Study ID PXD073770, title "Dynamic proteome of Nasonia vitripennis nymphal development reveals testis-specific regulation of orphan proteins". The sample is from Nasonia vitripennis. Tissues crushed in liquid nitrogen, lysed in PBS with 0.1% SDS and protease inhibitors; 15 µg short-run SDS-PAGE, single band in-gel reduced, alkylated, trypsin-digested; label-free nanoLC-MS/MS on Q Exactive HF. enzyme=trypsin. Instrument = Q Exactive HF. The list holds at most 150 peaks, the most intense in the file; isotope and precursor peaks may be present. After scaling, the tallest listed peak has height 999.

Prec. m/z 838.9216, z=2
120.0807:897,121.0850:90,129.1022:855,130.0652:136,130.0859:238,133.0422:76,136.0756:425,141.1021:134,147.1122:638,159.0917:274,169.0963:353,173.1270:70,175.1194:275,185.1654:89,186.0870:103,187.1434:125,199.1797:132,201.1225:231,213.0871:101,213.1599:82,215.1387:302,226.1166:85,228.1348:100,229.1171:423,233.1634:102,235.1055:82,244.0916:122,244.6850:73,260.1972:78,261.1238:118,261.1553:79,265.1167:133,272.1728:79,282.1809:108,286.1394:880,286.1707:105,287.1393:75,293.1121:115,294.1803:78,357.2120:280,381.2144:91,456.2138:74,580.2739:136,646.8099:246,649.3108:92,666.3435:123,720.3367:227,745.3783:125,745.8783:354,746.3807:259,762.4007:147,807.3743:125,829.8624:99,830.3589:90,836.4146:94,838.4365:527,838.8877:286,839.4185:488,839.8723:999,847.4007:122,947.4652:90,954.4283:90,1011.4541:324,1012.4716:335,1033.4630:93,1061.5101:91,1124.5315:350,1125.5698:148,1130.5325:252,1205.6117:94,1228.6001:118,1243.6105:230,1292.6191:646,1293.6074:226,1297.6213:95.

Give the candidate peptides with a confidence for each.
#1 DLGVPAIGFSPM[Oxidation]NNTK: 99%

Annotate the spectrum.
120.0807 → F immonium
121.0850 → F immonium isotope
129.1022 → y1-H2O
130.0859 → y1-NH3
147.1122 → y1
201.1225 → a2
229.1171 → b2
282.1809 → int PAI
286.1394 → b3
646.8099 → y12^2
720.3367 → y6
807.3743 → y7
954.4283 → y8
1011.4541 → y9
1124.5315 → y10
1292.6191 → y12
1297.6213 → b13-H2O

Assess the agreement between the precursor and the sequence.
With a calculated m/z of 838.9193, the error comes to +2.8 ppm.